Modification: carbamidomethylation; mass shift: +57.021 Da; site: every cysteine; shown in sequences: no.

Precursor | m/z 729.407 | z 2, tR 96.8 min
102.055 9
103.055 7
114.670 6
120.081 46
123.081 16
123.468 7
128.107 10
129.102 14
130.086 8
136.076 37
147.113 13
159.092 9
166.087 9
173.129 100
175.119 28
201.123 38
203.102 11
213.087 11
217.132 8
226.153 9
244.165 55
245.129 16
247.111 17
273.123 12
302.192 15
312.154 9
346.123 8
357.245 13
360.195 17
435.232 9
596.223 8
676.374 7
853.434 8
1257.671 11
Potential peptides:
1. SITEDTLEVLLPK - fairly high, 90%
Calculated monoisotopic mass: 1456.8025 Da
Intensity explained: 46%
Cleavages seen: 4 of 12
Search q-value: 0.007
Organism: Phaeodactylum tricornutum
Measured neutral mass: 1456.799 Da
Order not shown by the fragments: S1-I2, T3-L10
Annotation:
ion	m/z
immonium E	102.055
y1-H2O	129.102
y1-NH3	130.086
y1	147.113
a2	173.129
b2	201.123
y2-H2O	226.153
y2	244.165
TED internal	346.123
y3	357.245
y11	1257.671

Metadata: Material from Phaeodactylum tricornutum was analysed. Experimental condition: strain: Pt1 CCMP2561; material: cells; time: 7 days. Cleaved with trypsin. The mass spectrometer used was Q Exactive HF, with HCD as the fragmentation method.